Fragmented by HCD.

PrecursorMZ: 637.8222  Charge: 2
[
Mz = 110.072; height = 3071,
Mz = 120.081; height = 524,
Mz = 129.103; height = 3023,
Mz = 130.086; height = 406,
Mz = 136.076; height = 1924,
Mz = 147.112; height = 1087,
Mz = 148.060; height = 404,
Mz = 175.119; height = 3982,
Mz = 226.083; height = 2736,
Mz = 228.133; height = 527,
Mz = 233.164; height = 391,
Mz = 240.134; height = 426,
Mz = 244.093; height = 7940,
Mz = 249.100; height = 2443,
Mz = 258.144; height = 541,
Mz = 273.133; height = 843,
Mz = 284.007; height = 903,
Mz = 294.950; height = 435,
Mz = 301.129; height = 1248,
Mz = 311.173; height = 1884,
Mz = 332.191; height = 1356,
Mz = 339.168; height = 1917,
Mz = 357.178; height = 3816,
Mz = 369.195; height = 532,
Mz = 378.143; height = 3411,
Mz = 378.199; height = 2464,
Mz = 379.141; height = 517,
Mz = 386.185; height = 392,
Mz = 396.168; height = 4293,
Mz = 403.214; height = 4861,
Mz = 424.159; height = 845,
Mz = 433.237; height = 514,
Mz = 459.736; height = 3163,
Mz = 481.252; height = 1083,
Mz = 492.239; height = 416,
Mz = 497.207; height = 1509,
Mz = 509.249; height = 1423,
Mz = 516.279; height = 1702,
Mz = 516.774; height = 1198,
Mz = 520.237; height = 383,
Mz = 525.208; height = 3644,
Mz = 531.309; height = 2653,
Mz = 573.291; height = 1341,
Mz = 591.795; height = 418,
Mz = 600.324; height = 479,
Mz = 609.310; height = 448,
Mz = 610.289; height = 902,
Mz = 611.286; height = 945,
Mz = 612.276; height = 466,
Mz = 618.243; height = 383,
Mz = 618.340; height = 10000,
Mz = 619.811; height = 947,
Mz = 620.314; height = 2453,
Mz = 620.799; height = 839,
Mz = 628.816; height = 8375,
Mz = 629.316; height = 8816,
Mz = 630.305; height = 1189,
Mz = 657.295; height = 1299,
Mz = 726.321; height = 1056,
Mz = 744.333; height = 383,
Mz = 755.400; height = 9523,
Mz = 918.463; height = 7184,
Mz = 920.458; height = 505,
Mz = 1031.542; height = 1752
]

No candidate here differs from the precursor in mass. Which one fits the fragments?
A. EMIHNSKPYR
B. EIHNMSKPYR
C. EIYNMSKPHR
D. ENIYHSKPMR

Answer: D

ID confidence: 99%
Identified fragments:
- 175.12: y_1
- 403.21: y_3
- 531.31: y_4
- 618.34: y_5
- 755.40: y_6
- 378.20: y_6²⁺
- 918.46: y_7
- 459.74: y_7²⁺
- 1031.54: y_8
- 516.28: y_8²⁺
- 244.09: b_2
- 357.18: b_3
- 520.24: b_4
- 657.30: b_5
- 744.33: b_6
- 386.19: y_3-NH3
- 600.32: y_5-H2O
- 369.20: y_6-H2O²⁺
- 226.08: b_2-H2O
- 339.17: b_3-H2O
- 726.32: b_6-H2O
- 628.82: parent-H2O²⁺
- 228.13: int NI
- 273.13: int YH-CO
- 301.13: int YH
- 110.07: H immonium
- 136.08: Y immonium
- 629.32: parent-H2O²⁺ iso1